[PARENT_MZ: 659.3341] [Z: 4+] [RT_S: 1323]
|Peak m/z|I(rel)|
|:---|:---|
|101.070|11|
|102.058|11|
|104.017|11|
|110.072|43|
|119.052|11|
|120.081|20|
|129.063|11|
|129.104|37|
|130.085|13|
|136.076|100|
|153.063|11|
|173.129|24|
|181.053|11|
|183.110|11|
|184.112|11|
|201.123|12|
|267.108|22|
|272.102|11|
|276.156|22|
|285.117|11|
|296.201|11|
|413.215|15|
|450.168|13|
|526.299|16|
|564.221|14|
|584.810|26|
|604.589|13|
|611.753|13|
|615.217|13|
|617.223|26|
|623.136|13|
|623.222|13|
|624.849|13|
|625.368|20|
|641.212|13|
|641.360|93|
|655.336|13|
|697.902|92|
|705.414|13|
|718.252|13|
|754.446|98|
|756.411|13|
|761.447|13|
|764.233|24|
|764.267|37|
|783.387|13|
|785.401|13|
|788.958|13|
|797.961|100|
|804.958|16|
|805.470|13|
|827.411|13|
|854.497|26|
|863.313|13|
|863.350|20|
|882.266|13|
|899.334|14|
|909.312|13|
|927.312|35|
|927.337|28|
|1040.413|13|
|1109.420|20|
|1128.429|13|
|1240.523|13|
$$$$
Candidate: M[Oxidation]PC[Propionamide]TEDYLSLILNRLC[Carbamidomethyl]VLHEK (more likely than not, 70%) / something unlisted (less likely, 30%)
Ions assigned: 110.072 -> imm H, 129.104 -> y1-H2O, 130.085 -> y1-NH3, 136.076 -> imm Y, 173.129 -> int(LS-CO), 201.123 -> int(LS), 267.108 -> int(HE), 276.156 -> y2, 413.215 -> y3, 526.299 -> y4, 617.223 -> int(PC[Propionamide]TED), 625.368 -> y5, 641.360 -> y10 2+, 697.902 -> y11 2+, 754.446 -> y12 2+, 764.267 -> b6, 785.401 -> y6, 788.958 -> y13-H2O 2+, 797.961 -> y13 2+, 854.497 -> y14 2+, 909.312 -> b7-H2O, 1040.413 -> b8, 1109.420 -> b9-H2O, 1240.523 -> b10

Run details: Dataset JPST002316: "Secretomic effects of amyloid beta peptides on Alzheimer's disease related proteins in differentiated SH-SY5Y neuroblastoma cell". Species of origin: Homo sapiens. Recorded for this sample: strain: SH-SY5Y; material: culture medium (secretome); treatment: none; medium: DMEM with 10% FBS; method: nanoLC ZenoTOF 7600 DDA. Proteins were cut into peptides with trypsin. For these spectra the fragmentation method was HCD.